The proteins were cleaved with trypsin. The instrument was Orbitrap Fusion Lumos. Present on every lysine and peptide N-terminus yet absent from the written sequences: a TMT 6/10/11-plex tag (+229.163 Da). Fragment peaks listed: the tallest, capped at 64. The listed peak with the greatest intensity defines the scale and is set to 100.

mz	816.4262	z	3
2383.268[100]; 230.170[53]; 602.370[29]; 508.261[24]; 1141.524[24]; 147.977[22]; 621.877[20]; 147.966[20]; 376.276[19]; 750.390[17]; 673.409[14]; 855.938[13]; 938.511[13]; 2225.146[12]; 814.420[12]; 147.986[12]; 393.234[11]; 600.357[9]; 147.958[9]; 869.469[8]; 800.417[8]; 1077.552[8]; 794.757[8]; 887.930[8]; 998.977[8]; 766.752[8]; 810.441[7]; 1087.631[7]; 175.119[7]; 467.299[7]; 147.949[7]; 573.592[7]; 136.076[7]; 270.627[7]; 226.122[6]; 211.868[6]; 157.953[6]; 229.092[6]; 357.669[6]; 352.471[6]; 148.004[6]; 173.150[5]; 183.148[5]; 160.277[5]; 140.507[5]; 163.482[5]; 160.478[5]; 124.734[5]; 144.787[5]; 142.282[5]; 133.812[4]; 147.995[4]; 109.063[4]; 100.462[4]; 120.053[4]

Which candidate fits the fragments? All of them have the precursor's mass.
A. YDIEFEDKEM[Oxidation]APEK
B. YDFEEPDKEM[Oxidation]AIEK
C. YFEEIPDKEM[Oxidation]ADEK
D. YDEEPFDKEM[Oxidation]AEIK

A

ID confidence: 0.99
Peak annotations:
imm(Y): 136.076
cleaved tag: 230.170
y1: 376.276
b1: 393.234
b2: 508.261
y3: 602.370
y4: 673.409
b4: 750.390
b9^2+: 814.420
b10^2+: 887.930
b7: 1141.524